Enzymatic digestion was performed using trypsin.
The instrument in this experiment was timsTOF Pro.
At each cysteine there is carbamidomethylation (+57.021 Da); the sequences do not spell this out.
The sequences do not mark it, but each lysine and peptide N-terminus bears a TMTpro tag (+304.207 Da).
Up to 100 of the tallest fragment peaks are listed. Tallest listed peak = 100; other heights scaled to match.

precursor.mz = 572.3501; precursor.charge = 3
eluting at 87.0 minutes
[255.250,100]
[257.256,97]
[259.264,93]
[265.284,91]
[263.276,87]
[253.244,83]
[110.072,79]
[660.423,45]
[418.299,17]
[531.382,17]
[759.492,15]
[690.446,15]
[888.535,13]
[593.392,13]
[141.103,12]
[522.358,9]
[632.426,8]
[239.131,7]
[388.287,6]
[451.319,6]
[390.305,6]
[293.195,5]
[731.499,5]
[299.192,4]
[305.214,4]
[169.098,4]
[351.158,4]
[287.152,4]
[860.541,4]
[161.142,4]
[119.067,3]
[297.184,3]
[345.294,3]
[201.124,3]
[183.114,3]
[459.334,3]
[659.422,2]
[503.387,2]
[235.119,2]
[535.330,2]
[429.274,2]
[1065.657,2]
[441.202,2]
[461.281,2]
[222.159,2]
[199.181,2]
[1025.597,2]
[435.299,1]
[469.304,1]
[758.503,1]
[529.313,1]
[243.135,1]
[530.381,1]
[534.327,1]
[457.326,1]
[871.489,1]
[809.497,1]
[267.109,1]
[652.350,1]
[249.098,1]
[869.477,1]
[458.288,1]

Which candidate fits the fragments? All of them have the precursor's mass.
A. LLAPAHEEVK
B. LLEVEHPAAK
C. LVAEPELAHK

Option B: LLEVEHPAAK.

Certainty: high, 99%
Peak annotations:
* 451.319 = y(1)
* 522.358 = y(2)
* 593.392 = y(3)
* 690.446 = y(4)
* 418.299 = b(1)
* 531.382 = b(2)
* 660.423 = b(3)
* 759.492 = b(4)
* 888.535 = b(5)
* 1025.597 = b(6)
* 390.305 = a(1)
* 503.387 = a(2)
* 632.426 = a(3)
* 731.499 = a(4)
* 860.541 = a(5)
* 110.072 = immonium H
* 305.214 = intact tag